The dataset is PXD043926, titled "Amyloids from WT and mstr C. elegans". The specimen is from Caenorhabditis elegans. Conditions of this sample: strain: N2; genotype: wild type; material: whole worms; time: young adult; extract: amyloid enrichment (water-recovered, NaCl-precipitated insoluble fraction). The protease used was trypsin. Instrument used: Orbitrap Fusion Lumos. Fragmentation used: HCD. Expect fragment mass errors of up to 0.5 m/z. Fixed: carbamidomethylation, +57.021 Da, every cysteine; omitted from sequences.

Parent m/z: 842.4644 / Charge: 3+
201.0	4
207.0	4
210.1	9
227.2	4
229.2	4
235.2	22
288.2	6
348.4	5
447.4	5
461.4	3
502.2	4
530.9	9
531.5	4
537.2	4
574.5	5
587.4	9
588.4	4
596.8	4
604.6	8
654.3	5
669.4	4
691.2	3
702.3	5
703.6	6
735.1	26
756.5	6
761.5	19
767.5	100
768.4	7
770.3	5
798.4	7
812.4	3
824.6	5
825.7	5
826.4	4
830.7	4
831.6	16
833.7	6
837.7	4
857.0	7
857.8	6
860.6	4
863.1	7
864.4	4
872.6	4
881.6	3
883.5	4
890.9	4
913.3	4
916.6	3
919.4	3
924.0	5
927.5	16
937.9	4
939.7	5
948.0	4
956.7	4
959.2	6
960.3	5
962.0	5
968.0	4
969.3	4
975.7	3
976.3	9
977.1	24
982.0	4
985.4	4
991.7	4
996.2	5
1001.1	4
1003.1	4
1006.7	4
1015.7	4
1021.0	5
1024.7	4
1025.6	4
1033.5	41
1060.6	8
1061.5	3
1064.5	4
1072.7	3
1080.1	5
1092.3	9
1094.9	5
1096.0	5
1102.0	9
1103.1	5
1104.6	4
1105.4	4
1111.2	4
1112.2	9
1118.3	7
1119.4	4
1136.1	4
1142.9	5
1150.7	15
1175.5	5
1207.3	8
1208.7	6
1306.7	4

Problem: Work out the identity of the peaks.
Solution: 227.2 -> b2, 288.2 -> y2, 461.4 -> b4, 530.9 -> y9^2+, 574.5 -> b5, 587.4 -> y5, 588.4 -> y5 13C, 735.1 -> y19^3+, 761.5 -> y20-18^3+ or y20-17^3+, 767.5 -> y20^3+, 831.6 -> y7, 916.6 -> b8, 976.3 -> y17^2+, 1015.7 -> b9, 1033.5 -> y18^2+, 1060.6 -> y9, 1061.5 -> y9 13C, 1072.7 -> b10, 1102.0 -> y19^2+, 1306.7 -> y11

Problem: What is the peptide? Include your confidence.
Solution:
1. LLPHIVENVGFVFTKEDLGEIR	99%

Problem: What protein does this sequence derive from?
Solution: Large ribosomal subunit protein uL10 (rplp-0, Q93572), residues 78 to 99.

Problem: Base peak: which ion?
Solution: m/z 767.5, ion y20^3+, the last 20 residues (PHIVENVGFVFTKEDLGEIR), charge 3+.

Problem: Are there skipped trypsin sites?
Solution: The chain stayed uncut after K15, which makes 1.

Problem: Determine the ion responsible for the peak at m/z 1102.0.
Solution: m/z: 1102.0 | Ion: y19^2+ | Description: the last 19 residues (HIVENVGFVFTKEDLGEIR), charge 2+